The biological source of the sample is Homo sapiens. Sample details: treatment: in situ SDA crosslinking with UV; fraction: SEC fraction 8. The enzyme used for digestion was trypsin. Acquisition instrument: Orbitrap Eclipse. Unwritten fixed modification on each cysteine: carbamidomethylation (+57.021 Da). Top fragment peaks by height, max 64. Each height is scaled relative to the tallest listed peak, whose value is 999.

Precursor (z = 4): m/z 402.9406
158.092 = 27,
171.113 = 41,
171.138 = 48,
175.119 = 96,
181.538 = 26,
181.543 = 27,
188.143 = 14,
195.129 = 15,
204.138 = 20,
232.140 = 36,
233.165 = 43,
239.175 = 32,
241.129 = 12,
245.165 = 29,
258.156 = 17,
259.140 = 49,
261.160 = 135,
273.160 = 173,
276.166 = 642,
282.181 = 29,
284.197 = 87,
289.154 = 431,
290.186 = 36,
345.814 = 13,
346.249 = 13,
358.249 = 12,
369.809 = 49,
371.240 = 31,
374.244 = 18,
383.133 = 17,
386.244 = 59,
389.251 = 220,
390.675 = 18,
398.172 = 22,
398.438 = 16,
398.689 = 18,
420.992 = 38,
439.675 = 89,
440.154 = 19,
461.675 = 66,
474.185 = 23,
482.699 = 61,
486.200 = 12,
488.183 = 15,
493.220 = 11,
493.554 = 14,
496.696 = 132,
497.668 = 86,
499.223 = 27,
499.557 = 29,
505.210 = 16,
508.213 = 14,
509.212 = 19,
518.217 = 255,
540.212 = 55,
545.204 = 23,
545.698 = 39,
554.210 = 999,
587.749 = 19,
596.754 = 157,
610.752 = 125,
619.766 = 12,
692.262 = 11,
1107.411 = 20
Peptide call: IGLFYMDNDLITR plus a calcium ion in place of two protons (+37.947 Da), site not determined
Conf.: good, 90%
From protein: 26S proteasome non-ATPase regulatory subunit 6 (PSMD6, Q15008) | Location: 147-159 | Organism: Homo sapiens
Assigned peaks: y2 = 276.166, y3 = 389.251, y1 = 175.119, b3 = 284.197, y2-NH3 = 259.140, b2 = 171.113, y3-H2O = 371.240, y1-NH3 = 158.092, b9 = 1107.411, precursor-H2O++++ M+1 = 398.689, y2-H2O = 258.156, precursor-H2O++++ = 398.438, y3++ = 195.129, y8++ = 508.213